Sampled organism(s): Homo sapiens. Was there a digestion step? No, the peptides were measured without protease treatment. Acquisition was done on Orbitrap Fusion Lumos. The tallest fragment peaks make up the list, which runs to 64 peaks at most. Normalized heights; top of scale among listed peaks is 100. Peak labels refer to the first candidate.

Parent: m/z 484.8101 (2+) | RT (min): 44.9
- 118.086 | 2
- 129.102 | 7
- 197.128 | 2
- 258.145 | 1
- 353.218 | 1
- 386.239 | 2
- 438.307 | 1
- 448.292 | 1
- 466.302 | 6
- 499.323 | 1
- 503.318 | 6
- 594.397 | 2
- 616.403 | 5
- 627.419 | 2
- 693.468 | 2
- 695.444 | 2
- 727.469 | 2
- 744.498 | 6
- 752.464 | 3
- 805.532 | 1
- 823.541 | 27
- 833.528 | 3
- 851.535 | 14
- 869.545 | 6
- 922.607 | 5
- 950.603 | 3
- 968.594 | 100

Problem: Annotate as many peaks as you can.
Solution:
118.086: y1
503.318: y5
616.403: y6
744.498: y7
353.218: b3
466.302: b4
594.397: b5
695.444: b6
752.464: b7
851.535: b8
727.469: y7-NH3
448.292: b4-H2O
833.528: b8-H2O
197.128: a2
438.307: a4
823.541: a8
258.145: internal TGV
386.239: internal KTGV

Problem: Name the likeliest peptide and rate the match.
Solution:
* [-17.0265]-QIKIKTGVV 99%

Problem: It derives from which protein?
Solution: Tubulin-specific chaperone A (TBCA, O75347), residues 8 to 16.